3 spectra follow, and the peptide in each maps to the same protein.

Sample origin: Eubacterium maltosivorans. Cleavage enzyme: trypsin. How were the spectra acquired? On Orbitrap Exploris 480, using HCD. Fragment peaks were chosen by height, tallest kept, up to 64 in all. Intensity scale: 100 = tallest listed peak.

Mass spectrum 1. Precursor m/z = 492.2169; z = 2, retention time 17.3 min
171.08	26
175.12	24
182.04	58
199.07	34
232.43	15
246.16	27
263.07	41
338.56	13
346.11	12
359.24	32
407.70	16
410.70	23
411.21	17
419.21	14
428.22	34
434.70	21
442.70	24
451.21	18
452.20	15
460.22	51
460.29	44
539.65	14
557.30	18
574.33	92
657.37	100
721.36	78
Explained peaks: 175.12 y1, 246.16 y2, 359.24 y3, 460.29 y4, 574.33 y5, 721.36 y6, 434.70 y7(2+), 263.07 b2, 557.30 y5-NH3, 657.37 y6-CH4SO, 199.07 b2-CH4SO, 346.11 b3-CH4SO, 460.22 parent-CH4SO(2+)
Best match: DM[+15.9949]M[+15.9949]NTLAR
ID confidence: 99%
Other possibilities: none

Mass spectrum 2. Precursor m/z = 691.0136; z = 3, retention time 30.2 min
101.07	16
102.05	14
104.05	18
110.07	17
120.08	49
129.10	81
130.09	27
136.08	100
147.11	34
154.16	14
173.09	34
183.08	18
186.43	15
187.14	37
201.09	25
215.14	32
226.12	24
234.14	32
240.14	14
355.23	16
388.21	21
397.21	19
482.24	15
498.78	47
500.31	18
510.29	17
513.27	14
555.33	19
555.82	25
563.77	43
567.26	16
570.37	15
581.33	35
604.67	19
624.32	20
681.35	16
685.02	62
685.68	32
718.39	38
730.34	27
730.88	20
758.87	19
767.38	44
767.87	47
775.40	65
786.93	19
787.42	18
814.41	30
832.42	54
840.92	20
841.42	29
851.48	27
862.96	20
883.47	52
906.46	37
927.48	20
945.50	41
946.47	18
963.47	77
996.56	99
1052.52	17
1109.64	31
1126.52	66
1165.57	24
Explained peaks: 147.11 y1, 234.14 y2, 397.21 y3, 510.29 y4, 581.33 y5, 718.39 y6, 775.40 y7, 388.21 y7(2+), 906.46 y8, 963.47 y9, 482.24 y9(2+), 1126.52 y10, 563.77 y10(2+), 624.32 y17(3+), 201.09 b2, 832.42 b8, 945.50 b9, 1165.57 b11, 129.10 y1-H2O, 130.09 y1-NH3, 183.08 b2-H2O, 814.41 b8-H2O, 927.48 b9-H2O, 102.05 a1, 173.09 a2, 685.02 parent-H2O(3+), 355.23 int AGLI, 104.05 M immonium, 110.07 H immonium, 120.08 F immonium, 136.08 Y immonium
Best match: EAFDKAGLIYGMGHAIYSK
ID confidence: 99%
Other possibilities: none

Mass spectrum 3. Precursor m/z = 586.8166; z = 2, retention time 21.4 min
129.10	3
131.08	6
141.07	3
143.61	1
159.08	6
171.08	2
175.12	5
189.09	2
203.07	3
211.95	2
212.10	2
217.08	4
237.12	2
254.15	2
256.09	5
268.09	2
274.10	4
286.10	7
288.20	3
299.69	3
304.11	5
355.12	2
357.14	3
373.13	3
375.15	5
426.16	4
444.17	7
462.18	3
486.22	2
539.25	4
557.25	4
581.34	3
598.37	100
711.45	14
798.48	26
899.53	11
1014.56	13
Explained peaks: 175.12 y1, 288.20 y2, 598.37 y5, 299.69 y5(2+), 711.45 y6, 798.48 y7, 899.53 y8, 1014.56 y9, 159.08 b2, 274.10 b3, 375.15 b4, 462.18 b5, 581.34 y5-NH3, 141.07 b2-H2O, 256.09 b3-H2O, 357.14 b4-H2O, 444.17 b5-H2O, 557.25 b6-H2O, 131.08 a2, 171.08 int TS-H2O, 189.09 int TS, 203.07 int SD, 212.10 int PN, 217.08 int DT, 286.10 int SDT-H2O, 304.11 int SDT
Best match: ASDTSIPNVLR
ID confidence: 99%
Other possibilities: none

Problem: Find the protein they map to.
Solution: Citrate synthase (CPZ25_003670, A0A4P9C778).

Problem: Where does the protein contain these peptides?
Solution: DMMNTLAR (143-150), ASDTSIPNVLR (162-172), EAFDKAGLIYGMGHAIYSK (318-336).

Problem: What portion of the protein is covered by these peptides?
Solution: Covered residues: 38/453 (8%).